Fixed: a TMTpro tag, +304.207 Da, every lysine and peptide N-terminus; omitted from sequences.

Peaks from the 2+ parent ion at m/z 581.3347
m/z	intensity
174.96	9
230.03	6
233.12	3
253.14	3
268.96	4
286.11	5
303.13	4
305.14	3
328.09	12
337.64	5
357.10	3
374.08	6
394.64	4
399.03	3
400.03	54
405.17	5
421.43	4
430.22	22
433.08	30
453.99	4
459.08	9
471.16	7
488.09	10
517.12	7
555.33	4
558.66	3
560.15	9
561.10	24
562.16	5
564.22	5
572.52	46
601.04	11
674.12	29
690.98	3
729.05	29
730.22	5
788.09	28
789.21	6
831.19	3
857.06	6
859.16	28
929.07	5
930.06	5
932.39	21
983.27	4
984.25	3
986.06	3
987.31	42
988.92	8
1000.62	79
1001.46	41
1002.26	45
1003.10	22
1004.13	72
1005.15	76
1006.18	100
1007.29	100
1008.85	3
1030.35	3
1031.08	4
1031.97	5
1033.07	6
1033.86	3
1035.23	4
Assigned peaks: 174.96 = y1; 303.13 = y2; 374.08 = y3; 488.09 = y4; 601.04 = y5; 729.05 = y6; 433.08 = b1; 561.10 = b2; 674.12 = b3; 788.09 = b4; 859.16 = b5; 987.31 = b6; 405.17 = a1; 572.52 = precursor-H2O^2; 562.16 = b2+i; 730.22 = y6+i; 789.21 = b4+i
Peptide matches: {"QQLNAQR": 0.99}
Mods: only the fixed ones
Chemical formula: C42[13C]7H85N15[15N]2O15
Error: -3.3 ppm
Observed mass: 1160.655 Da
Residues whose order the peaks leave open: none

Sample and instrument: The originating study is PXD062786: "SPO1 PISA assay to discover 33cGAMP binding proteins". Origin (species): Bacillus phage SPO1. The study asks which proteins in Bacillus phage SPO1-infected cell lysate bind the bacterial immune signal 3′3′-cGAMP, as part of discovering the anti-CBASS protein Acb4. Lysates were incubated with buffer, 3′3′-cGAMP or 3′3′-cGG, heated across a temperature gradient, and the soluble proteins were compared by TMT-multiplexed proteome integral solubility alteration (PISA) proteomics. Conditions of this sample: material: phage-infected cell lysate; extract: soluble protein after heat treatment (PISA); multiplexed conditions: buffer control, 3′3′-cGAMP 200 µM, 3′3′-cGG 200 µM; heat gradient 48–58 °C. The digest was prepared with trypsin. The peptide ions were fragmented by CID; the mass spectrometer was Orbitrap Eclipse. MS2 resolution: low (0.5 m/z tolerance).